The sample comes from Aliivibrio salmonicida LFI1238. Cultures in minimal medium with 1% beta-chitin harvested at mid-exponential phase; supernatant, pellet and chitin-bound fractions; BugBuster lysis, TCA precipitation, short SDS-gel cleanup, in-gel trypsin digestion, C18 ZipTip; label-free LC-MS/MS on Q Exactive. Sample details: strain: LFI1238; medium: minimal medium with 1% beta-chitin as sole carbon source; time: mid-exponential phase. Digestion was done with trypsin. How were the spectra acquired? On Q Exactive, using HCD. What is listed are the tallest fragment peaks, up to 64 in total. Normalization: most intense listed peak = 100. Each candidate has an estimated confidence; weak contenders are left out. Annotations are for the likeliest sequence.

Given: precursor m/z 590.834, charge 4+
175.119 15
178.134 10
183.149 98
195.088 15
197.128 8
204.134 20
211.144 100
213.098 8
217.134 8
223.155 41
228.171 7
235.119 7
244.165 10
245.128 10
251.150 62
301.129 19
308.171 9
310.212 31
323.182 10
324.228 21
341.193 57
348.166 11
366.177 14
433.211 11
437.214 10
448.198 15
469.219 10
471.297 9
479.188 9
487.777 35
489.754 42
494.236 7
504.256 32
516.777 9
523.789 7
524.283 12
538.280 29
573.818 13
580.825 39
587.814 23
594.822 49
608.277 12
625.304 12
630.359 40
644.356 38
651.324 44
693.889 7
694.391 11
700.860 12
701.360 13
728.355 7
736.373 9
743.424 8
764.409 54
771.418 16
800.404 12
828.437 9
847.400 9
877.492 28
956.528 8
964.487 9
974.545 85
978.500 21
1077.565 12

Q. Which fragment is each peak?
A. 211.14 -> internal-LP, 183.15 -> internal-LP-28, 974.55 -> y8, 251.15 -> b2, 341.19 -> y3, 764.41 -> y6, 594.82 -> b11^2, 651.32 -> y5, 489.75 -> b9^2, 223.16 -> a2, 644.36 -> b12^2, 487.78 -> y8^2, 504.26 -> y4, 310.21 -> internal-PLV, 538.28 -> b10^2, 877.49 -> y7, 324.23 -> internal-LPL, 978.50 -> b9, 204.13 -> y2, 301.13 -> internal-YH, 771.42 -> internal-PLLFYH, 195.09 -> internal-HG, 448.20 -> internal-FYH, 366.18 -> b3, 608.28 -> b6, 694.39 -> b13^2 13C, 433.21 -> b8^2, 348.17 -> b3-18, 323.18 -> y3-18, 437.21 -> b4, 471.30 -> internal-PLLF, 736.37 -> b7, 847.40 -> b8-18, 197.13 -> internal-VP, 693.89 -> b13^2, 494.24 -> b5

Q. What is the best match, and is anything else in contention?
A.
1. HLDAGNKELPLVVPLLFYHGK (confident, 99%)

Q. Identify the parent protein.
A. Transposase (VSAL_I0039, B6ENZ0), residues 106 to 126 (shared; other genes: 1).

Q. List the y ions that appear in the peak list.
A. y2, y3, y4, y5, y6, y7 and y8.